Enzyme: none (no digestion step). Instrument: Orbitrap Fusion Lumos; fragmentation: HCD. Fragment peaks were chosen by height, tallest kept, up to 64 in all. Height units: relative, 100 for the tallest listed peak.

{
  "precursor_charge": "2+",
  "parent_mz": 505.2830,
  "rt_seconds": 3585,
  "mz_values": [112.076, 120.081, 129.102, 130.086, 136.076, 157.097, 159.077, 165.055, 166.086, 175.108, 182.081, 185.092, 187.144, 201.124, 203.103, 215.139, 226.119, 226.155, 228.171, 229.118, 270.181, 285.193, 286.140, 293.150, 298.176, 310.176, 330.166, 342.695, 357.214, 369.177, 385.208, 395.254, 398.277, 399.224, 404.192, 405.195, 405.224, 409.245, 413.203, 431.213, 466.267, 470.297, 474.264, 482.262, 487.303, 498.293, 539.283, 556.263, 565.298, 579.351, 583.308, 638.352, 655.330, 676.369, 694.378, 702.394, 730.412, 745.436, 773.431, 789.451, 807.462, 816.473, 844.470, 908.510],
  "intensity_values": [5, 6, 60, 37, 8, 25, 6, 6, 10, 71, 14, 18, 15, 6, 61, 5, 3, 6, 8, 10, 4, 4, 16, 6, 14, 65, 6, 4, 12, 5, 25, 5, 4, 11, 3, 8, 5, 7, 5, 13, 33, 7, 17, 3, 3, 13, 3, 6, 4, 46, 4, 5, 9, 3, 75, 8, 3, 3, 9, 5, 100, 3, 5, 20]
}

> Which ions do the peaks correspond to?
182.081 is y1 +Y, 310.176 is y2 +K, 409.245 is y3 +V, 466.267 is y4 +G, 579.351 is y5 +I, 694.378 is y6 +D, 807.462 is y7 +I, 908.510 is y8 +T, 203.103 is b2 +TT, 431.213 is b4 +ID, 293.150 is y2-NH3, 676.369 is y6-H2O, 789.451 is y7-H2O, 185.092 is b2-H2O, 298.176 is b3-H2O, 413.203 is b4-H2O, 583.308 is b6-H2O, 175.108 is a2, 129.102 is internal-GV-CO, 157.097 is internal-GV, 187.144 is internal-TI-CO, 201.124 is internal-ID-CO, 215.139 is internal-TI, 228.171 is internal-VK, 229.118 is internal-ID, 270.181 is internal-IGV, 285.193 is internal-GVK, 286.140 is internal-DIG, 330.166 is internal-TID, 385.208 is internal-DIGV, 398.277 is internal-IGVK, 399.224 is internal-IDIG, 136.076 is immonium Y

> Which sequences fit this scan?
TTIDIGVKY
ID confidence: confident, 99%
Other contenders: -

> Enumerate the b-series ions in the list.
b2 and b4.

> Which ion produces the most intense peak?
The ion at m/z 807.462 is y7, corresponding to the last 7 residues (IDIGVKY), charge 1+.

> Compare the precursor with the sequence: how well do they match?
The calculated m/z comes out at 505.2819, for an error of +2.3 ppm.